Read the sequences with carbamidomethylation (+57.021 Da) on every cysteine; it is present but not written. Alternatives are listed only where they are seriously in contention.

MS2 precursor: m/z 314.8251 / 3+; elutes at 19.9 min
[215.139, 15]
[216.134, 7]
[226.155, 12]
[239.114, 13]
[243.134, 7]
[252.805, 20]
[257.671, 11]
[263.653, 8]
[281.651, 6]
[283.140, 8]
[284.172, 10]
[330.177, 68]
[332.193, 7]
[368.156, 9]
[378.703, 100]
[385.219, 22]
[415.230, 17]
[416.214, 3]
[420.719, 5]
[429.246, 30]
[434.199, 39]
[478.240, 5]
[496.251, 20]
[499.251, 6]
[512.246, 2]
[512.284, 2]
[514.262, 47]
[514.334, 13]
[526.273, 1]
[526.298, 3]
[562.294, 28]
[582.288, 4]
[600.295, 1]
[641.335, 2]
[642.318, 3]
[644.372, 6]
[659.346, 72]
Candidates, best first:
#1 GEPPKSGDR (0.98)
PTMs: none; Chemical formula: C38H63N13O15; Calculated mass: 941.4567 Da; Matched intensity: 57%; Source protein: Microtubule-associated protein tau (MAPT, P10636); Organism: Homo sapiens; Measured neutral mass: 941.453 Da
Fragment assignments:
[215.139, 15] none
[216.134, 7] int KS
[226.155, 12] int PK
[239.114, 13] none
[243.134, 7] none
[252.805, 20] y7 3+
[257.671, 11] none
[263.653, 8] none
[281.651, 6] y5 2+
[283.140, 8] none
[284.172, 10] none
[330.177, 68] y6 2+
[332.193, 7] none
[368.156, 9] none
[378.703, 100] y7 2+
[385.219, 22] none
[415.230, 17] none
[416.214, 3] none
[420.719, 5] none
[429.246, 30] none
[434.199, 39] y4
[478.240, 5] none
[496.251, 20] none
[499.251, 6] none
[512.246, 2] none
[512.284, 2] none
[514.262, 47] none
[514.334, 13] none
[526.273, 1] none
[526.298, 3] none
[562.294, 28] y5
[582.288, 4] int PPKSGD
[600.295, 1] none
[641.335, 2] y6-H2O
[642.318, 3] y6-NH3
[644.372, 6] none
[659.346, 72] y6

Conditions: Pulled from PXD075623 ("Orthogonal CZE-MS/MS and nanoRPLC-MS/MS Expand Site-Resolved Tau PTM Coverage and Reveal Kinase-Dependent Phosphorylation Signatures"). The specimen is from Homo sapiens. Conditions of this sample: material: recombinant tau protein; treatment: GSK3β in vitro phosphorylation; tau isoform: 2N4R. The digesting enzyme was trypsin. Data were collected with HCD fragmentation on Orbitrap Exploris 480.